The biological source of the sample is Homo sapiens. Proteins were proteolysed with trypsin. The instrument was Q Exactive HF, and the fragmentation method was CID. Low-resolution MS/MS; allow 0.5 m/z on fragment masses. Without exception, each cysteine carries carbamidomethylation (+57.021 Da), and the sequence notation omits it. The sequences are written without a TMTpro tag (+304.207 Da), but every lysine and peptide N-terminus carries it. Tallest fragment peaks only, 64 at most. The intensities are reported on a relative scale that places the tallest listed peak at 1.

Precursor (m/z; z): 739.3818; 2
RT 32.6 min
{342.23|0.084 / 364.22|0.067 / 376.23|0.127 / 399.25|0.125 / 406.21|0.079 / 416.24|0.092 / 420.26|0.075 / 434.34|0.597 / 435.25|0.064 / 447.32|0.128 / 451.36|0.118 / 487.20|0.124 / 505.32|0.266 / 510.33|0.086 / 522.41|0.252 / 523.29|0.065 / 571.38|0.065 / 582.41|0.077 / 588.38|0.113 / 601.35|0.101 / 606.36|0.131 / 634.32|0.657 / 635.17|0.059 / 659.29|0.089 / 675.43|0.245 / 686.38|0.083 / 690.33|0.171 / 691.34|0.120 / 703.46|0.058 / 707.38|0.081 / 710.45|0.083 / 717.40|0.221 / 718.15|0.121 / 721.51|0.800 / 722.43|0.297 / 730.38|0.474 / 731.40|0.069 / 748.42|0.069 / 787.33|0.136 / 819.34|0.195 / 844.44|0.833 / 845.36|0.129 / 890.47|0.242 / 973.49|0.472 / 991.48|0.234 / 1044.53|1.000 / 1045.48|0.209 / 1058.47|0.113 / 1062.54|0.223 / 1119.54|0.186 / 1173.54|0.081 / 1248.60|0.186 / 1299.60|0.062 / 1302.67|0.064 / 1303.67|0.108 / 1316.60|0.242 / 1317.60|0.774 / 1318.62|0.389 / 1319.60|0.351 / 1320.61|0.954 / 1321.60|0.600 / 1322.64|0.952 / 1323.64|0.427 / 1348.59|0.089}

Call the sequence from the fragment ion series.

Precursor: m/z 739.3818; charge: 2+; neutral mass: 1476.749 Da.

y ions in order from the C-terminus, measured from water plus a proton (19.018):
y 416.24: +397.22 = a stretch that the mass alone does not identify
y 588.38: +172.14 = a gap (could be A + T, or D + G, in either order)
y 659.29: +70.91 = A
y 787.33: +128.04 = a gap (could be Q, or A + G, in either order)
y 844.44: +57.11 = G
y 973.49: +129.05 = E
y 1044.53: +71.04 = A
The last y ion falls 433.23 short of MH+, which corresponds to E with the terminal +304.21

b series (read from the N-terminus; start 1.007, a proton):
b1 434.34: +433.33 = E with the terminal +304.21
b2 505.32: +70.98 = A
b3 634.32: +129.00 = E
b4 691.34: +57.02 = G
b5 748.42: +57.08 = G
b6 819.34: +70.92 = A
b7 890.47: +71.13 = A
b8 991.48: +101.01 = T
b9 1062.54: +71.06 = A
b10 1119.54: +57.00 = G
b12 1303.67: +184.13 = a gap (could be A + L/I, or P + S, in either order)
From the last b ion up to MH+ less water: 156.08 = R

Partial sequence: EAEGGAATAG{184.13}R.

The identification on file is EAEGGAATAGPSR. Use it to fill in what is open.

184.13 Da is PS, whose residues add up to 184.085.
Calculated mass 1476.749 Da; observed 1476.749 Da.

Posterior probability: 0.99
Marked peaks: 1044.53 = y12, 844.44 = y10, 634.32 = b3, 434.34 = b1, 973.49 = y11, 505.32 = b2, 890.47 = b7, 991.48 = b8, 1062.54 = b9, 1045.48 = y12 iso1, 819.34 = b6, 1119.54 = b10, 787.33 = y9, 606.36 = a3, 845.36 = y10 iso1, 399.25 = y4-NH3, 691.34 = b4, 588.38 = y6, 1303.67 = b12, 416.24 = y4, 659.29 = y7, 342.23 = y3-NH3, 406.21 = a1, 748.42 = b5, 571.38 = y6-NH3, 435.25 = b1 iso1, 635.17 = b3 iso1